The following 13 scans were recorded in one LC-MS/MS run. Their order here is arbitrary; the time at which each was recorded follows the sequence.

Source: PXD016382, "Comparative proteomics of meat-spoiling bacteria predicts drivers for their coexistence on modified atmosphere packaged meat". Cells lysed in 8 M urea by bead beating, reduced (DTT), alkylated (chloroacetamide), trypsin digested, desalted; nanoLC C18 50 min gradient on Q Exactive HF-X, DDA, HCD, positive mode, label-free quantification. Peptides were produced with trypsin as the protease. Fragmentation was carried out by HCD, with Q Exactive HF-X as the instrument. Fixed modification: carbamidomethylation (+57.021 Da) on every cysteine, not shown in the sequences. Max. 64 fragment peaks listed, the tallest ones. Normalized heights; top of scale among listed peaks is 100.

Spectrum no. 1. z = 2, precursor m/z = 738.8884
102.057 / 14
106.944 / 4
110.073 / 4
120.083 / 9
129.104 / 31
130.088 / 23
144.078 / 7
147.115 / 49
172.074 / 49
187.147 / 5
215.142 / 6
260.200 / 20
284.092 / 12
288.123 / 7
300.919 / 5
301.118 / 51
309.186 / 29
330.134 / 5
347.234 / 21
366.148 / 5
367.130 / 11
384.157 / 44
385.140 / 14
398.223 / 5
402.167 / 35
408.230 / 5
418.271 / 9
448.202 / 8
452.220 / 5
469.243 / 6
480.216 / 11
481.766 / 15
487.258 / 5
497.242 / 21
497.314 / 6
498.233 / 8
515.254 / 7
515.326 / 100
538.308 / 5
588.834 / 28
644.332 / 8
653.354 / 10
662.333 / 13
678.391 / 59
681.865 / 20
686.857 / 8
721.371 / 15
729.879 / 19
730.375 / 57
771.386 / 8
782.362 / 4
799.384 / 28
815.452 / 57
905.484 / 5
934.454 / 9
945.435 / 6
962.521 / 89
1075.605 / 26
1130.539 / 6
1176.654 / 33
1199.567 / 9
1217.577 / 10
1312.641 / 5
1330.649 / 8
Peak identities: {"y1 +K": 147.115, "y2 +L": 260.200, "y3 +S": 347.234, "y4 +A": 418.271, "y5 +P": 515.326, "y6 +Y": 678.391, "y7 +H": 815.452, "y7(2+)": 408.230, "y8 +F": 962.521, "y8(2+)": 481.766, "y9 +I": 1075.605, "y9(2+)": 538.308, "y10 +T": 1176.654, "y10(2+)": 588.834, "y11(2+) +E": 653.354, "y12(2+) +G": 681.865, "b2 +NG": 172.074, "b3 +E": 301.118, "b4 +T": 402.167, "b5 +I": 515.254, "b7 +FH": 799.384, "b10 +YPA": 1130.539, "b11 +S": 1217.577, "b12 +L": 1330.649, "y1-H2O": 129.104, "y1-NH3": 130.088, "y5-H2O": 497.314, "b3-NH3": 284.092, "b4-H2O": 384.157, "b4-NH3": 385.140, "b5-H2O": 497.242, "b7-NH3": 782.362, "b11-H2O": 1199.567, "b12-H2O": 1312.641, "a2": 144.078, "a5": 487.258, "a7": 771.386, "prec-H2O(2+)": 729.879, "prec-NH3(2+)": 730.375, "internal TI-CO": 187.147, "internal TI": 215.142, "internal GET": 288.123, "internal IFH": 398.223, "internal FHY": 448.202, "Imm-E": 102.057, "Imm-H": 110.073, "Imm-F": 120.083}
Rank 1: NGETIFHYPASLK
Match confidence: 99%
Not ruled out: none
tR = 44.0 min

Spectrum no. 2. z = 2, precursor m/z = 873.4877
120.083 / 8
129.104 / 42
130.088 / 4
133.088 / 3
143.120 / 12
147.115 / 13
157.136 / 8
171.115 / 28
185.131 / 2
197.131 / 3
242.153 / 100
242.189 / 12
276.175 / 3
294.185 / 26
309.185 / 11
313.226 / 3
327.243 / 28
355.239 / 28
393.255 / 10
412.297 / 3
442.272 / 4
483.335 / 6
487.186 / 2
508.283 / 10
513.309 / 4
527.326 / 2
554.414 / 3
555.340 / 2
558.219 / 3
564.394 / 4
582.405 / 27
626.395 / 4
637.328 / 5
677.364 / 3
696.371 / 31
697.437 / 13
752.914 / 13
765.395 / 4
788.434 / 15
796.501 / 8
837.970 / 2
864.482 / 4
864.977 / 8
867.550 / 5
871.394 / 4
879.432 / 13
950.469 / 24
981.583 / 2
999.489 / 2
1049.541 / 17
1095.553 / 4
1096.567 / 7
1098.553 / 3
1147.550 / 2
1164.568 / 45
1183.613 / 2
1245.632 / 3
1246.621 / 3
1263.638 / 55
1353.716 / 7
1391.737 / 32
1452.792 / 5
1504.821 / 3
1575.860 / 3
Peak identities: {"y1 +K": 147.115, "y2 +F": 294.185, "y3 +V": 393.255, "y4 +D": 508.283, "y5 +E": 637.328, "y6 +Q": 765.395, "y7 +N": 879.432, "y8 +A": 950.469, "y9 +V": 1049.541, "y10 +D": 1164.568, "y11 +V": 1263.638, "y12 +K": 1391.737, "y12(2+)": 696.371, "y13 +I": 1504.821, "y13(2+)": 752.914, "y14 +A": 1575.860, "y14(2+)": 788.434, "y15(2+) +V": 837.970, "b2 +AV": 171.115, "b3 +A": 242.153, "b4 +I": 355.239, "b5 +K": 483.335, "b6 +V": 582.405, "b7 +D": 697.437, "b8 +V": 796.501, "b9 +A": 867.550, "b10 +N": 981.583, "b13 +QED": 1353.716, "b13(2+)": 677.364, "b14 +V": 1452.792, "y1-H2O": 129.104, "y1-NH3": 130.088, "y2-H2O": 276.175, "y10-NH3": 1147.550, "y11-H2O": 1245.632, "y11-NH3": 1246.621, "b6-H2O": 564.394, "a2": 143.120, "a4": 327.243, "a6": 554.414, "prec-H2O(2+)": 864.482, "prec-NH3(2+)": 864.977, "internal AI-CO": 157.136, "internal AI": 185.131, "internal IK": 242.189, "internal AIK": 313.226, "internal VAIK": 412.297, "internal KVDV": 442.272, "internal NQED": 487.186, "Imm-F": 120.083}
Rank 1: AVAIKVDVANQEDVFK
Match confidence: 99%
Not ruled out: none
tR = 46.7 min

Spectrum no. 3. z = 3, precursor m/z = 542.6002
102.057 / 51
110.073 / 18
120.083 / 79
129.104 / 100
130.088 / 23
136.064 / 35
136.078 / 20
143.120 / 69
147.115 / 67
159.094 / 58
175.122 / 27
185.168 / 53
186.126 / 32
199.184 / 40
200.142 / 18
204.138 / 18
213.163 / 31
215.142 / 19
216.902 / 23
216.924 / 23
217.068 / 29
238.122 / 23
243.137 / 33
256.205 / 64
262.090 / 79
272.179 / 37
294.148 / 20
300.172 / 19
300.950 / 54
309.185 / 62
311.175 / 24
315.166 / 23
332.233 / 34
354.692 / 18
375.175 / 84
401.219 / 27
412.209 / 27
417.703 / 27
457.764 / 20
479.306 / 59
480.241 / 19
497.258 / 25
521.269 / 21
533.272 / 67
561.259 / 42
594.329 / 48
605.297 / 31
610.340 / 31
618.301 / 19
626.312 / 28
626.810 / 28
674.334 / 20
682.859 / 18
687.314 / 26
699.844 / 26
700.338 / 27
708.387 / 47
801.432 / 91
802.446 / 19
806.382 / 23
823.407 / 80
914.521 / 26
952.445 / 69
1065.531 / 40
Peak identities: {"y1 +K": 147.115, "y3 +GK": 332.233, "y4 +F": 479.306, "y5 +D": 594.329, "y6 +N": 708.387, "y6(2+)": 354.692, "y7 +D": 823.407, "y7(2+)": 412.209, "y8 +E": 952.445, "y9 +L": 1065.531, "y9(2+)": 533.272, "y10(2+) +W": 626.312, "y11(2+) +L": 682.859, "b2 +M(+15.99)N": 262.090, "b3 +L": 375.175, "b4 +W": 561.259, "b5 +L": 674.334, "y1-H2O": 129.104, "y1-NH3": 130.088, "y7-NH3": 806.382, "b3-CH4SO": 311.175, "b4-CH4SO": 497.258, "b5-CH4SO": 610.340, "prec-CH4SO(3+)": 521.269, "Imm-E": 102.057, "Imm-F": 120.083, "Imm-W": 159.094, "y10(2+) iso1": 626.810}
Rank 1: M(+15.99)NLWLEDNDFGKK
Match confidence: 99%
Not ruled out: none
tR = 45.7 min

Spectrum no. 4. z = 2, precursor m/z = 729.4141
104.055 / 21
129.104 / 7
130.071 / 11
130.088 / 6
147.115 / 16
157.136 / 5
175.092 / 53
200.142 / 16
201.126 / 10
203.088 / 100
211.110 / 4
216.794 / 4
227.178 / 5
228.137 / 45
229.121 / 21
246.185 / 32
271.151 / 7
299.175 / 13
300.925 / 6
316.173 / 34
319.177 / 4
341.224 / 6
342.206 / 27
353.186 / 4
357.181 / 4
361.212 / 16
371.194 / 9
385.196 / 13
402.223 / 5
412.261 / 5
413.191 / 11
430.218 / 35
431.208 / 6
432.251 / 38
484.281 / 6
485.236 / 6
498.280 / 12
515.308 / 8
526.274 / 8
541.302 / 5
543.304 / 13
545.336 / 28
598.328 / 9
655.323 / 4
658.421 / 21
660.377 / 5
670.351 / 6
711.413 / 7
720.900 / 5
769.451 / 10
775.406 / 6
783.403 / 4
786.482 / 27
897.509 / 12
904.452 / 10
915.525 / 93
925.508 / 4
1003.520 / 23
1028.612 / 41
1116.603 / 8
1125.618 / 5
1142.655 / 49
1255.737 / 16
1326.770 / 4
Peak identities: {"y1 +K": 147.115, "y2 +V": 246.185, "y3 +D": 361.212, "y4 +A": 432.251, "y5 +I": 545.336, "y6 +I": 658.421, "y7 +Q": 786.482, "y8 +E": 915.525, "y9 +I": 1028.612, "y10 +N": 1142.655, "y11 +L": 1255.737, "y12 +A": 1326.770, "b2 +MA": 203.088, "b3 +L": 316.173, "b4 +N": 430.218, "b5 +I": 543.304, "y1-H2O": 129.104, "y1-NH3": 130.088, "y7-NH3": 769.451, "y8-H2O": 897.509, "y10-NH3": 1125.618, "b4-NH3": 413.191, "b5-NH3": 526.274, "b6-NH3": 655.323, "a2": 175.092, "a4": 402.223, "a5": 515.308, "prec-NH3(2+)": 720.900, "internal LN-CO": 200.142, "internal II": 227.178, "internal LN": 228.137, "internal ALN": 299.175, "internal LNI": 341.224, "internal NIE": 357.181, "internal ALNI": 412.261, "internal IEQI": 484.281, "Imm-M": 104.055}
Rank 1: MALNIEQIIADVK
Match confidence: 99%
Not ruled out: none
tR = 64.8 min

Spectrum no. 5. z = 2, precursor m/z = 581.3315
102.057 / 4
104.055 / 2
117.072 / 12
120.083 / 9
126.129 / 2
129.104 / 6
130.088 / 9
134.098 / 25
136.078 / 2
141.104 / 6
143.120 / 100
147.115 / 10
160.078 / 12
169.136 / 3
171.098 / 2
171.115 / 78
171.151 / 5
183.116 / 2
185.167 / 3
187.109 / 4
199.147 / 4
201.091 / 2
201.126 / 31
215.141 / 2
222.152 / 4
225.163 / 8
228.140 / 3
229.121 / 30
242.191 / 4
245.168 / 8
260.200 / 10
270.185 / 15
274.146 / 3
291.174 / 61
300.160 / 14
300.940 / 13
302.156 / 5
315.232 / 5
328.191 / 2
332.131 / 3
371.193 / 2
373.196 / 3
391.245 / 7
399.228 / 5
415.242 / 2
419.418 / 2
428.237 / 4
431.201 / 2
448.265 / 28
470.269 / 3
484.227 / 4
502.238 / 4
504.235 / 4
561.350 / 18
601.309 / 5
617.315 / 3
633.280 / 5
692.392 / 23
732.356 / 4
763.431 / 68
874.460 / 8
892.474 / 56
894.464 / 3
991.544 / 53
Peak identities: {"y1 +K": 147.115, "y2 +L": 260.200, "y3 +M": 391.245, "y4 +G": 448.265, "y5 +L": 561.350, "y6 +M": 692.392, "y7 +A": 763.431, "y8 +E": 892.474, "y9 +V": 991.544, "b2 +AV": 171.115, "b3 +V": 270.185, "b4 +E": 399.228, "b5 +A": 470.269, "b6 +M": 601.309, "y1-H2O": 129.104, "y1-NH3": 130.088, "y8-H2O": 874.460, "a2": 143.120, "a3": 242.191, "internal VV-CO": 171.151, "internal VV": 199.147, "internal EA": 201.091, "internal VE-CO": 201.126, "internal VE": 229.121, "internal VEA": 300.160, "internal MLG": 302.156, "internal VVE": 328.191, "internal EAM": 332.131, "internal AMLG": 373.196, "internal LGML": 415.242, "internal VEAM": 431.201, "Imm-E": 102.057, "Imm-M": 104.055}
Rank 1: AVVEAMLGMLK
Match confidence: 99%
Not ruled out: none
tR = 59.7 min

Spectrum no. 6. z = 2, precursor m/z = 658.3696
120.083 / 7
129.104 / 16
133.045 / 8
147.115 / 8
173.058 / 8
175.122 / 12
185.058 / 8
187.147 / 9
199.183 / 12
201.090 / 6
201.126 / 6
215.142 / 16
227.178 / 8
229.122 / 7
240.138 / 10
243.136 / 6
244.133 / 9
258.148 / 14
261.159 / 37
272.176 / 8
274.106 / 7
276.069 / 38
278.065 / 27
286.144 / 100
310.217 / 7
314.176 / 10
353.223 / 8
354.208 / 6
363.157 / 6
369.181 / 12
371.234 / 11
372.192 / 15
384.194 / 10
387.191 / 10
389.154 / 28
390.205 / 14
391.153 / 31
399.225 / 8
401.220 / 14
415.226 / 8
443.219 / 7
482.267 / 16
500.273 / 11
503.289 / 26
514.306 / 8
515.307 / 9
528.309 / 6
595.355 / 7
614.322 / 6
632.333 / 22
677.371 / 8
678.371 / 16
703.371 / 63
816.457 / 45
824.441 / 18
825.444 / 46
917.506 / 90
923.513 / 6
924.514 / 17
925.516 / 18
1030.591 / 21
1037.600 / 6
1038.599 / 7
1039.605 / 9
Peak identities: {"y1 +K": 147.115, "y2 +N": 261.159, "y3 +E": 390.205, "y4 +L": 503.289, "y5 +E": 632.333, "y6 +A": 703.371, "y7 +L": 816.457, "y8 +T": 917.506, "y9 +L": 1030.591, "b2 +GD": 173.058, "b3 +L": 286.144, "b4 +L": 399.225, "b5 +T": 500.273, "y1-H2O": 129.104, "y2-NH3": 244.133, "y3-H2O": 372.192, "y5-H2O": 614.322, "b5-H2O": 482.267, "b6-H2O": 595.355, "a3": 258.148, "a4": 371.234, "internal LT-CO": 187.147, "internal LL-CO": 199.183, "internal AE": 201.090, "internal DL-CO": 201.126, "internal LT": 215.142, "internal LL": 227.178, "internal DL": 229.122, "internal EL": 243.136, "internal LAE": 314.176, "internal TLAE": 415.226, "internal AELE": 443.219}
Rank 1: GDLLTLAELENK
Match confidence: 99%
Not ruled out: none
tR = 55.3 min

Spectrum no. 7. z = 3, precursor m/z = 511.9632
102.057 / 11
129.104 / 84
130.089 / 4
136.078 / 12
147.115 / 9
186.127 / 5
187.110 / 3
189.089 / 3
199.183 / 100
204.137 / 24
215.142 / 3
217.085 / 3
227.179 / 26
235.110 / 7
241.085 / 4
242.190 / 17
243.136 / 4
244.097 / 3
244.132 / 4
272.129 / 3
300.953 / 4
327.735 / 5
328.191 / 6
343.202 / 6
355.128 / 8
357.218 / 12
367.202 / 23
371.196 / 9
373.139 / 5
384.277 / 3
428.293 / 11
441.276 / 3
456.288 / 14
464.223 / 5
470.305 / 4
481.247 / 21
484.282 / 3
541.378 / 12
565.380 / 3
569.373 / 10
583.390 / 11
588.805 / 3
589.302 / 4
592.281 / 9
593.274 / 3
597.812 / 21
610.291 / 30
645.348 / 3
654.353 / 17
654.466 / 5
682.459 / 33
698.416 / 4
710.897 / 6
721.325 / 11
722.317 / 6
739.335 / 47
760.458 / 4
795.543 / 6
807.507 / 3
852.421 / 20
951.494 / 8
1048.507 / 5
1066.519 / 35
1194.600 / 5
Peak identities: {"y1 +K": 147.115, "y2 +G": 204.137, "y3 +Y": 367.202, "y4 +N": 481.247, "y5 +E": 610.291, "y6 +E": 739.335, "y7 +L": 852.421, "y8 +V": 951.494, "y9 +D": 1066.519, "y10(2+) +K": 597.812, "y11(2+) +L": 654.353, "y12(2+) +I": 710.897, "b2 +LI": 227.179, "b5 +LKD": 583.390, "b6 +V": 682.459, "b7 +L": 795.543, "y1-H2O": 129.104, "y1-NH3": 130.089, "y2-H2O": 186.127, "y2-NH3": 187.110, "y4-NH3": 464.223, "y5-H2O": 592.281, "y6-H2O": 721.325, "y9-H2O": 1048.507, "y10-H2O(2+)": 588.805, "y10-NH3(2+)": 589.302, "y11-H2O(2+)": 645.348, "b5-H2O": 565.380, "a2": 199.183, "a6": 654.466, "internal LE-CO": 215.142, "internal LK": 242.190, "internal LE": 243.136, "internal EN": 244.097, "internal KD": 244.132, "internal DVL": 328.191, "internal KDV": 343.202, "internal EEN-H2O": 355.128, "internal LKD": 357.218, "internal EEN": 373.139, "internal LKDV": 456.288, "internal ILKD": 470.305, "Imm-E": 102.057, "Imm-Y": 136.078}
Rank 1: LILKDVLEENYGK
Match confidence: 99%
Not ruled out: none
tR = 49.8 min

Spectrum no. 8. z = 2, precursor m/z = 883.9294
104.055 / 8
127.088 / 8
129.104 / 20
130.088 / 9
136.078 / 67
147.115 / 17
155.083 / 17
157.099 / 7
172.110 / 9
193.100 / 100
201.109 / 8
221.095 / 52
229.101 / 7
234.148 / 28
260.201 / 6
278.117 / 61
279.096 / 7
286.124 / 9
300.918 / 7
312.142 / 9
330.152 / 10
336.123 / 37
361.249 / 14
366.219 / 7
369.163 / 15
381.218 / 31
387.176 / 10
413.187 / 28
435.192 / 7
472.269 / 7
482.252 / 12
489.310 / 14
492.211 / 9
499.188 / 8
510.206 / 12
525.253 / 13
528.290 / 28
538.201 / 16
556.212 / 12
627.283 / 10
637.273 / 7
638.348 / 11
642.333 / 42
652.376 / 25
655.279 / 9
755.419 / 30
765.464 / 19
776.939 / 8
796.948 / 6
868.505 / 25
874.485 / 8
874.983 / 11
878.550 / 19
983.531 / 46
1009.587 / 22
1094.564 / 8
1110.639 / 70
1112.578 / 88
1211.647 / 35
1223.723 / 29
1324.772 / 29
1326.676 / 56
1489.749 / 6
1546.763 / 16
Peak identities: {"y1 +K": 147.115, "y2 +S": 234.148, "y3 +F": 381.218, "y4 +F": 528.290, "y5 +N": 642.333, "y6 +L": 755.419, "y7 +L": 868.505, "y8 +D": 983.531, "y9 +E": 1112.578, "y10 +V": 1211.647, "y11 +D": 1326.676, "y12 +Y": 1489.749, "y13 +G": 1546.763, "b2 +GY": 221.095, "b3 +G": 278.117, "b5 +YD": 556.212, "b6 +V": 655.279, "y1-H2O": 129.104, "y1-NH3": 130.088, "y9-H2O": 1094.564, "b5-H2O": 538.201, "b6-H2O": 637.273, "a2": 193.100, "a6": 627.283, "internal GYD": 336.123, "internal GYDV": 435.192, "internal YGYD": 499.188, "Imm-Y": 136.078}
Rank 1: GYGYDVEDLLNFFSK
Match confidence: 99%
Not ruled out: none
Probably mixed in: GVGPMTITMLLYQTIK, charge 2, m/z 883.49; its peaks: b2 157.099, y2 260.201, y3 361.249, y4 489.310, y5 652.376, y6 765.464, y7 878.550, y8 1009.587, y9 1110.639, y10 1223.723, y11 1324.772
tR = 69.3 min

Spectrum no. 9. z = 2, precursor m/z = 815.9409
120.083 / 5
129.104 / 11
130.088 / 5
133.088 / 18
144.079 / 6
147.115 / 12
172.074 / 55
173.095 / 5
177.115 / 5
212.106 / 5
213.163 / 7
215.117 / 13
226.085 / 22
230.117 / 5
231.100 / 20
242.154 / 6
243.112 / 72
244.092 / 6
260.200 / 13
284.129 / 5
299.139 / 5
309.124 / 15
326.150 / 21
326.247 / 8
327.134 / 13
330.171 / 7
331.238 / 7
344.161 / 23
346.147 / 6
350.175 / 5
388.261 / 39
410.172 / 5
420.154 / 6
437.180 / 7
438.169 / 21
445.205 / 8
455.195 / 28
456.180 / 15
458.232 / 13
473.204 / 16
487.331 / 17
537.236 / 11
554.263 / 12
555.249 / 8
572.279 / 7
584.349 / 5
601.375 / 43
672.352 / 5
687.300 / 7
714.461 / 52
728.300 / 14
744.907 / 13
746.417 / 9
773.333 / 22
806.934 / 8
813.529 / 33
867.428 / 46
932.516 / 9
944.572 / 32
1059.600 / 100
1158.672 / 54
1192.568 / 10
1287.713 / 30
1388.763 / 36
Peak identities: {"y1 +K": 147.115, "y2 +L": 260.200, "y3 +A": 331.238, "y4 +G": 388.261, "y5 +V": 487.331, "y6 +N": 601.375, "y7 +I": 714.461, "y8 +V": 813.529, "y9 +M": 944.572, "y10 +D": 1059.600, "y11 +V": 1158.672, "y12 +E": 1287.713, "y13 +T": 1388.763, "b2 +NG": 172.074, "b3 +A": 243.112, "b4 +T": 344.161, "b5 +E": 473.204, "b6 +V": 572.279, "b7 +D": 687.300, "y1-H2O": 129.104, "y1-NH3": 130.088, "y6-NH3": 584.349, "b3-NH3": 226.085, "b4-H2O": 326.150, "b4-NH3": 327.134, "b5-H2O": 455.195, "b5-NH3": 456.180, "b6-H2O": 554.263, "b6-NH3": 555.249, "a2": 144.079, "a3": 215.117, "prec-H2O(2+)": 806.934, "internal AT": 173.095, "internal GAT-H2O": 212.106, "internal VI": 213.163, "internal GAT": 230.117, "internal TE": 231.100, "internal GAL": 242.154, "internal TEV": 330.171, "internal VDM": 346.147}
Rank 1: NGATEVDMVINVGALK
Match confidence: 99%
Not ruled out: none
tR = 55.3 min

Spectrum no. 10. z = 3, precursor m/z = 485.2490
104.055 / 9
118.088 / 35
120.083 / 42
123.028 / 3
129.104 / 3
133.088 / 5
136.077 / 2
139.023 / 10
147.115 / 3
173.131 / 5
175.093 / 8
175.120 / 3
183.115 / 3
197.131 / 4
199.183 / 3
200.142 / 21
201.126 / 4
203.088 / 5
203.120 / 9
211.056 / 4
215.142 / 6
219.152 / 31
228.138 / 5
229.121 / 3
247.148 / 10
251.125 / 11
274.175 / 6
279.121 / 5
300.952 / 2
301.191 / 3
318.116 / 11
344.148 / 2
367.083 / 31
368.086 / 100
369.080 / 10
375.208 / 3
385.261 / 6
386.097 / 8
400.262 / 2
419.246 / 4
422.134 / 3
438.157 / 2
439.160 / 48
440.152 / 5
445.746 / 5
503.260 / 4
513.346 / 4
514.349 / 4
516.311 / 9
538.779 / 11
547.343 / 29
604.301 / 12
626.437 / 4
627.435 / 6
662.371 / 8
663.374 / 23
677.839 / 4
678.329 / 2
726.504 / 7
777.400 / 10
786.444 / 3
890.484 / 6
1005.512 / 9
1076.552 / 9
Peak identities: {"y1 +K": 147.115, "y4 +PFR": 547.343, "y4(2+)": 274.175, "y5 +D": 662.371, "y6 +D": 777.400, "y7 +L": 890.484, "y7(2+)": 445.746, "y8 +D": 1005.512, "y8(2+)": 503.260, "y9 +A": 1076.552, "y9(2+)": 538.779, "y10(2+) +M": 604.301, "y11(2+) +F": 677.839, "b2 +VF": 247.148, "y1-H2O": 129.104, "a2": 219.152, "internal MAD": 318.116, "internal DLD": 344.148, "Imm-M": 104.055, "Imm-F": 120.083}
Rank 1: VFMADLDDPFRK
Match confidence: 99%
Not ruled out: none
tR = 51.5 min

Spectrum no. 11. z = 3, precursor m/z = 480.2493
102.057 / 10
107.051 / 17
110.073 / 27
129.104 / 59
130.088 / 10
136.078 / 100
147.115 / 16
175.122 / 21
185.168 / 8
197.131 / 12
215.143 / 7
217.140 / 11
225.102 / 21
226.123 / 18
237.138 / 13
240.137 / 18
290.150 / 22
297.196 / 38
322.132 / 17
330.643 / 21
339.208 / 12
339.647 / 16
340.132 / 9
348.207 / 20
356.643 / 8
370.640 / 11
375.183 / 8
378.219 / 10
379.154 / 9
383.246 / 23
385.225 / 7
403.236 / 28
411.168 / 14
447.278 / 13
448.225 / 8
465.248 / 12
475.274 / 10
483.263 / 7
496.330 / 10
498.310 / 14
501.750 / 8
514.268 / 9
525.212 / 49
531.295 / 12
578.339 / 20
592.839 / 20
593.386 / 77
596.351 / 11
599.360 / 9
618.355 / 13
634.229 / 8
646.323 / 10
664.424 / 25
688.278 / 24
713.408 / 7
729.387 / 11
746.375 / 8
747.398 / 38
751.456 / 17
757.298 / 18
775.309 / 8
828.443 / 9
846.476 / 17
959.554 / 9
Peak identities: {"y1 +K": 147.115, "y3 +HV": 383.246, "y4 +L": 496.330, "y5 +P": 593.386, "y5(2+)": 297.196, "y6 +A": 664.424, "y7 +S": 751.456, "b2 +SH": 225.102, "b3 +D": 340.132, "b4 +A": 411.168, "b5 +N": 525.212, "b6 +Y": 688.278, "b7 +S": 775.309, "y1-H2O": 129.104, "y1-NH3": 130.088, "b7-H2O": 757.298, "b7-H2O(2+)": 379.154, "internal HV": 237.138, "internal PLH": 348.207, "internal PLHV": 447.278, "Imm-H": 110.073, "Imm-Y": 136.078}
Rank 1: SHDANYSAPLHVK
Match confidence: 99%
Not ruled out: none
tR = 30.6 min

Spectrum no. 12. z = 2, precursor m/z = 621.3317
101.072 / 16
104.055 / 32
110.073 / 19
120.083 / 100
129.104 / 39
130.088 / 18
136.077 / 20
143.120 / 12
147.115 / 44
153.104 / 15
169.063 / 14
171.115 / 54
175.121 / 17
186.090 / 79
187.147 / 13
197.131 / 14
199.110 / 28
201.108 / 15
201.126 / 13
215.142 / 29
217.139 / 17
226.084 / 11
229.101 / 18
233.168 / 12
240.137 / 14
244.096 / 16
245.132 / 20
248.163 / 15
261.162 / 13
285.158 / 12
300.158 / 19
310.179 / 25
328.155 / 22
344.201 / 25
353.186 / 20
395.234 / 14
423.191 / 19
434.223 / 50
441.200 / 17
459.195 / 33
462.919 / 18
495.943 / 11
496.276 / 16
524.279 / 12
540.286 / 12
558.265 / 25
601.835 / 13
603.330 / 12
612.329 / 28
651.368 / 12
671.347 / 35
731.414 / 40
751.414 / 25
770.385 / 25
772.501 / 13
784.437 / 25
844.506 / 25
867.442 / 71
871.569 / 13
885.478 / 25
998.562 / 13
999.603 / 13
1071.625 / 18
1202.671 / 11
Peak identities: {"y1 +K": 147.115, "y2 +T": 248.163, "y3 +F": 395.234, "y4 +E": 524.279, "y5 +F": 671.347, "y6 +L": 784.437, "y7 +T": 885.478, "y8 +L": 998.562, "b2 +QD": 244.096, "y1-H2O": 129.104, "y1-NH3": 130.088, "b2-H2O": 226.084, "b4-NH3": 441.200, "a1": 101.072, "prec-H2O(2+)": 612.329, "Imm-F": 120.083}
Rank 1: QDLTLFEFTK
Match confidence: 99%
Not ruled out: none
tR = 56.8 min

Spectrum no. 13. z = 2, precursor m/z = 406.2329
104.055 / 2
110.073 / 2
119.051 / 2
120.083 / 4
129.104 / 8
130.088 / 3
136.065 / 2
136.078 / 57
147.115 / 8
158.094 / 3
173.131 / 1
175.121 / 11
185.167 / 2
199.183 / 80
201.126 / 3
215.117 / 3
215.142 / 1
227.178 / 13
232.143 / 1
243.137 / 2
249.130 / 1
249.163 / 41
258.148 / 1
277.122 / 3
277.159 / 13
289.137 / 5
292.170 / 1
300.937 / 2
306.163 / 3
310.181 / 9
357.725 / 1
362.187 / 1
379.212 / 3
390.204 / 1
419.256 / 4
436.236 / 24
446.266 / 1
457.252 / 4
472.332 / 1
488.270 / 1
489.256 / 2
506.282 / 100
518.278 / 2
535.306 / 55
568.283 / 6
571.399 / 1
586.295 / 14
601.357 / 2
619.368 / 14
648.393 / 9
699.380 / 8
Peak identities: {"y1 +R": 175.121, "y2 +G": 232.143, "y3 +F": 379.212, "y4 +G": 436.236, "y5 +V": 535.306, "y6 +L": 648.393, "b2 +YL": 277.159, "y1-NH3": 158.094, "y2-NH3": 215.117, "y3-NH3": 362.187, "y5-NH3": 518.278, "a2": 249.163, "Imm-F": 120.083, "Imm-Y": 136.078}
Rank 1: YLVGFGR
Match confidence: 99%
Not ruled out: none
tR = 43.0 min